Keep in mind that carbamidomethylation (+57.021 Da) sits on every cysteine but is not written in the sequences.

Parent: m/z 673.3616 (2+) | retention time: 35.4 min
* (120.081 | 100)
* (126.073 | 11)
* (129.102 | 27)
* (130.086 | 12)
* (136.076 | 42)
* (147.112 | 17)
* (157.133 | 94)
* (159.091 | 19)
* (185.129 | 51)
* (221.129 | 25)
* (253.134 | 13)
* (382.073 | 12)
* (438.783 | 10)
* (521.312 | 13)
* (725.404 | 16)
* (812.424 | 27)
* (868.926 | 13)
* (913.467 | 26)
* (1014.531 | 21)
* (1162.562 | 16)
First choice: AIFTTSGFNFLK (0.99)
Modified residues: none | Chemical formula: C65H96N14O17 | Calculated mass: 1344.7078 Da | Mass error: +0.6 ppm | Share of listed intensity explained: 71% | Bonds covered: 7 of 11 | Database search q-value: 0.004 | Source protein: Glycoside hydrolase family 19 catalytic domain-containing protein (H312_03193, A0A059EWJ5) | Location: 163-174 | Termini: one end was not made by the enzyme | Stretches of unproven order: A1-I2, G7-F8, N9-L11
Assigned peaks: 147.112 = y1 | 521.312 = y4 | 725.404 = y6 | 812.424 = y7 | 913.467 = y8 | 1014.531 = y9 | 185.129 = b2 | 129.102 = y1-H2O | 130.086 = y1-NH3 | 157.133 = a2 | 120.081 = immonium F

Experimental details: The origin of the sample is Anncaliia algerae. The study sought new polar tube proteins of the microsporidian Anncaliia algerae. Polar tubes were purified from germinated spores, and their proteins were extracted in three ways (total extract, SDS extract, and sequential SDS then DTT extract) and identified by LC-MS/MS. Conditions of this sample: material: purified polar tubes from germinated spores; extract: sequential extract: 2.5% SDS, then 2.5% SDS with 100 mM DTT. Proteolysis was carried out with trypsin. Fragment spectra were generated by HCD and measured on Q Exactive HF.